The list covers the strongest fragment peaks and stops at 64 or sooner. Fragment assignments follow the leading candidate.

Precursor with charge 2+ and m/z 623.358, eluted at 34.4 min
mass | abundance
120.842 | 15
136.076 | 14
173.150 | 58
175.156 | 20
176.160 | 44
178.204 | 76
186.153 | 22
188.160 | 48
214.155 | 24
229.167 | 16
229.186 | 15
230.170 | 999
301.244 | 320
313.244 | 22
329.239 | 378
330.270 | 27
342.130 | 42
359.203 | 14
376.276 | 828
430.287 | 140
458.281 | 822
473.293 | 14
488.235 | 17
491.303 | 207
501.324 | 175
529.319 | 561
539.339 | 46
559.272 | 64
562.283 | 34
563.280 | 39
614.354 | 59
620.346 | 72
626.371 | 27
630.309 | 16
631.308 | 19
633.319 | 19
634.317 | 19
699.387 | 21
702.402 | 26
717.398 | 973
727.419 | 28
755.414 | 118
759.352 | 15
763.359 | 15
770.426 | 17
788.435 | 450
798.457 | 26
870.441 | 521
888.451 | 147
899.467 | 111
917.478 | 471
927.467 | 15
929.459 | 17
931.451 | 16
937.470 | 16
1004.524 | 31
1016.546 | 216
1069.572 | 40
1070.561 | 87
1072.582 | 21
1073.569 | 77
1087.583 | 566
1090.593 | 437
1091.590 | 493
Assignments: 230.170 whole tag, 301.244 a1, 329.239 b1, 342.130 int PED, 359.203 y4^2, 376.276 y1, 430.287 a2, 458.281 b2, 473.293 y2-H2O, 491.303 y2, 501.324 a3, 529.319 b3, 614.354 precursor-H2O^2, 620.346 y3, 626.371 b4, 699.387 y4-H2O, 717.398 y4, 727.419 a5, 755.414 b5, 770.426 y5-H2O, 788.435 y5, 870.441 b6, 899.467 y6-H2O, 917.478 y6
Possible identities:
1. (+229.16)-VEAPEDK(+229.16): 99%
Mods: a TMT 6/10/11-plex tag on the N-terminus and a TMT 6/10/11-plex tag on K7; Molecular formula: C49[13C]8H94N10[15N]2O18; Calculated monoisotopic mass: 1244.7018 Da; Bond coverage: 6 of 6; Organism: Mus musculus; Measured neutral mass: 1244.701 Da; Stretches of unproven order: none

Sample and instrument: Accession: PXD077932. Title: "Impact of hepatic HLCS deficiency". Sample organism: Mus musculus. Conditions of this sample: run type: fraction series; material: liver; genotype: Hlcs floxed; time: 24 h fasted; tmt mix: eGFP-injected control and iCre-injected Hlcs liver knockout; fraction: 20. The proteins were cleaved with trypsin. Fragmentation: HCD; instrument: Orbitrap Fusion Lumos.